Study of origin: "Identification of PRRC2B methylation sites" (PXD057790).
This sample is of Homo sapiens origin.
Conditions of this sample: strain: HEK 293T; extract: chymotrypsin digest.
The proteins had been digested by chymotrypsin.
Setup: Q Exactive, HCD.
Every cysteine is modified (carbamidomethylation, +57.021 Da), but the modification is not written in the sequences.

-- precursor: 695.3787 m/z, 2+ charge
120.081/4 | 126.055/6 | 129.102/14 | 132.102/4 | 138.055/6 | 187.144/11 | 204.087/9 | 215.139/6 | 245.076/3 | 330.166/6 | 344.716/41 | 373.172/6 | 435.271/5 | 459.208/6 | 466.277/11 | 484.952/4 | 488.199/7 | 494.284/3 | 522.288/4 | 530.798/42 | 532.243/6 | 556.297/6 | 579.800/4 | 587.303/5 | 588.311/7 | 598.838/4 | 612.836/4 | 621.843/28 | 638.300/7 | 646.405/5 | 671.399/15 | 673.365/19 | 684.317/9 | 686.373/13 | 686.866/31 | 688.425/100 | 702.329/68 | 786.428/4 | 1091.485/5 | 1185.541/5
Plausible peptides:
- TLDEKDPRRLF, firm, 99%
Molecular formula: C61H100N18O19
Calculated mass: 1388.7412 Da
Mass error: +1.2 ppm
Protein match: Small ribosomal subunit protein uS4 (RPS9, P46781)
Location: 62-72
Organism: Homo sapiens
Precursor neutral mass: 1388.743 Da
Residues the ladder does not order: T1-L2, P7-R8
Peak assignments: y3 at 435.271, y5 at 688.425, y5++ at 344.716, y7++ at 466.277, y8++ at 530.798, y9++ at 588.311, b2 at 215.139, b3 at 330.166, b4 at 459.208, b5 at 587.303, b6 at 702.329, b9++ at 556.297, b10++ at 612.836, y5-NH3 at 671.399, y6-NH3 at 786.428, y8-NH3++ at 522.288, y9-NH3++ at 579.800, b6-H2O at 684.317, a2 at 187.144, precursor-H2O++ at 686.373, precursor-NH3++ at 686.866, internal DE at 245.076, internal DEK at 373.172, internal DEKD at 488.199, imm(F) at 120.081